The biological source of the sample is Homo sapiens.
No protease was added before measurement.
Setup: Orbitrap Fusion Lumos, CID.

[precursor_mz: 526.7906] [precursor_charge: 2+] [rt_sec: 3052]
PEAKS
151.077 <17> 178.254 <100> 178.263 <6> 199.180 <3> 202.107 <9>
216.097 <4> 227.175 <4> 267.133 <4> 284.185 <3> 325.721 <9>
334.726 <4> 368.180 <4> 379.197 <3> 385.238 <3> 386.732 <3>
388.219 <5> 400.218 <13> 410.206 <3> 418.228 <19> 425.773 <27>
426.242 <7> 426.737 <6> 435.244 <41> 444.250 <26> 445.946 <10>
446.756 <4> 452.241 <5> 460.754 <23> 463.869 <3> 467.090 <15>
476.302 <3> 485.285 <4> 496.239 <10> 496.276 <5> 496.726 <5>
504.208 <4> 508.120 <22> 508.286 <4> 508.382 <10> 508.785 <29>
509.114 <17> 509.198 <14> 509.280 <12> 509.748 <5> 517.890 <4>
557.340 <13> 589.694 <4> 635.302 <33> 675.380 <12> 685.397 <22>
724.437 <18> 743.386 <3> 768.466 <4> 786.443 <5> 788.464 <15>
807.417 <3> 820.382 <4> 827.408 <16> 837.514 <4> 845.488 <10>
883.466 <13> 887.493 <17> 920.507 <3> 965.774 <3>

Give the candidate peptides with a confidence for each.
SRSLLQTTF
Estimated confidence: 0.99

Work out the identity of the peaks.
  267.133 y2
  368.180 y3
  426.242 b4-H2O
  435.244 b8-H2O²⁺
  444.250 b4
  496.239 y4
  557.340 b5
  685.397 b6
  786.443 b7
  887.493 b8

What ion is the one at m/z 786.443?
m/z: 786.443 | Ion: b7 | Description: the first 7 residues (SRSLLQT), charge 1+

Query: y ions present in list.
y2, y3 and y4.